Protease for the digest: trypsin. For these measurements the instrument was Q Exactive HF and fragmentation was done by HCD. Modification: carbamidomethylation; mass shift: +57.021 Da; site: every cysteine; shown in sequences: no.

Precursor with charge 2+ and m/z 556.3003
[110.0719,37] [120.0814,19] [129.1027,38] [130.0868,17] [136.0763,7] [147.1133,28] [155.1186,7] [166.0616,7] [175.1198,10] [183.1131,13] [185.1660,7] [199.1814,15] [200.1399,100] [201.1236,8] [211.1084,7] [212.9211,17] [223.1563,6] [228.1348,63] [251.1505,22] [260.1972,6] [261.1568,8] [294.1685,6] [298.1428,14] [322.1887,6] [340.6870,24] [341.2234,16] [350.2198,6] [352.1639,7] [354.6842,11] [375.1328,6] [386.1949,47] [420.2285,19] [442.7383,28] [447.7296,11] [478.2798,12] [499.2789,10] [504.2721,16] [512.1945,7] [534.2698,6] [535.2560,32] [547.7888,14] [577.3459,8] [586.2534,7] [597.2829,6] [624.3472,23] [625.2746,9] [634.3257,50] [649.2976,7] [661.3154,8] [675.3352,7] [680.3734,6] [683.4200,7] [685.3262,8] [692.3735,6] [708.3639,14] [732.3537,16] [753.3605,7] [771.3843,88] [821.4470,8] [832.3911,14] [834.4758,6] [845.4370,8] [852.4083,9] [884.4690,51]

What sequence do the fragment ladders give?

Precursor m/z = 556.3003, charge = 2+, neutral mass = 1110.586 Da.

y ladder, starting at 19.018 for water plus a proton, read from the C-terminus:
y1 147.1133: +128.0955 = K
y2 260.1972: +113.0839 = L/I
y3 420.2285: +160.0313 = C(+57.02)
y4 535.2560: +115.0275 = D
y5 634.3257: +99.0697 = V
y6 771.3843: +137.0586 = H
y7 884.4690: +113.0847 = L/I
Going from the last y ion to the whole peptide (MH+): 227.12 = a gap that could be A + R, or L/I + N, or Q + V

We read the b series from the N-terminus, starting from a proton (1.007):
b2 228.1348: +227.1275 = a gap that could be A + R, or L/I + N, or Q + V
b3 341.2234: +113.0886 = L/I
b4 478.2798: +137.0564 = H
b5 577.3459: +99.0661 = V
b6 692.3735: +115.0276 = D
b7 852.4083: +160.0348 = C(+57.02)
What is left from the last b ion to MH+ less water: 241.17 = a gap that could be K + L/I

These singly charged ions give only part of the sequence: <gap 227.1275>LHVDCLK. Any L could be I.

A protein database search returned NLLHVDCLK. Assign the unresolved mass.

NL accounts for the 227.1275 gap (calc. 227.127).
The peptide's calculated mass is 1110.586 Da.

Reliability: 99%
Peak labels: 110.0719 Imm-H; 129.1027 y1-18; 130.0868 y1-17; 147.1133 y1; 200.1399 a2; 211.1084 b2-17; 223.1563 int(LH-28); 228.1348 b2; 251.1505 int(LH); 260.1972 y2; 341.2234 b3; 350.2198 int(LHV); 352.1639 int(HVD); 375.1328 int(VDC); 386.1949 y6(2+); 420.2285 y3; 442.7383 y7(2+); 478.2798 b4; 499.2789 y8(2+); 512.1945 int(HVDC); 535.2560 y4; 547.7888 p-17(2+); 577.3459 b5; 634.3257 y5; 692.3735 b6; 771.3843 y6; 852.4083 b7; 884.4690 y7